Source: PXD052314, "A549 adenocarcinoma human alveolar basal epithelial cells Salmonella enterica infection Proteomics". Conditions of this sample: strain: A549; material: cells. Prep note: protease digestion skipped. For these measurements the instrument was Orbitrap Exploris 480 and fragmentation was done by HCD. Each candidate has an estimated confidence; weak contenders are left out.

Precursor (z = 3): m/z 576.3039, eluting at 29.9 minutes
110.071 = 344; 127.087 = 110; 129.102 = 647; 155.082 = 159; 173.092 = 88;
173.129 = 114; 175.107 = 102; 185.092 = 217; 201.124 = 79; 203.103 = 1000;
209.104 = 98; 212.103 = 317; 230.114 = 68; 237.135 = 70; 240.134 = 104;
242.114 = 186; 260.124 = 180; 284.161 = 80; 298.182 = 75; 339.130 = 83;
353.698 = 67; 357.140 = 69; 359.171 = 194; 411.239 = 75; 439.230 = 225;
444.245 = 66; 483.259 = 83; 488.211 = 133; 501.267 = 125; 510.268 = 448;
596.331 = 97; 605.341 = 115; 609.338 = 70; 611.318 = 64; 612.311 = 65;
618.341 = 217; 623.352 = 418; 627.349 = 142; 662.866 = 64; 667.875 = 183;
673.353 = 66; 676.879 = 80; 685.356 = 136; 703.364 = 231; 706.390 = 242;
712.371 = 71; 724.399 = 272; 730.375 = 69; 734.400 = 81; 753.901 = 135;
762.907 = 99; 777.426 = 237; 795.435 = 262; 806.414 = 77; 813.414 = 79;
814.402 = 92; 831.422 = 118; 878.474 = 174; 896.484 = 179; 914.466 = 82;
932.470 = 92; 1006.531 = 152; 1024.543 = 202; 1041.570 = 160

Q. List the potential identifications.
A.
1) TTVHAITATQKTVDGPS, 99%

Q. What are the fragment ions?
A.
110.071: imm. H
127.087: internal GP-CO
155.082: internal GP
173.092: internal TA
173.129: internal TV-CO
175.107: a2+
185.092: b2-H2O+
201.124: internal TV
203.103: b2+
209.104: internal HA
212.103: internal TQ-H2O
230.114: internal TQ
237.135: internal VH
242.114: y3-H2O+
260.124: y3+
284.161: b3-H2O+
353.698: b7-H2O++
357.140: y4-H2O+
411.239: a4+
439.230: b4+
444.245: internal KTVD
510.268: b5+
605.341: b6-H2O+
618.341: b12-H2O++
623.352: b6+
627.349: b12++
667.875: b13-H2O++
676.879: b13++
685.356: y7-H2O+
703.364: y7+
706.390: b7-H2O+
724.399: b7+
734.400: b14++
753.901: b15-H2O++
762.907: b15++
777.426: b8-H2O+
795.435: b8+
814.402: y8-NH3+
831.422: y8+
878.474: b9-H2O+
896.484: b9+
914.466: y9-H2O+
932.470: y9+
1006.531: b10-H2O+
1024.543: b10+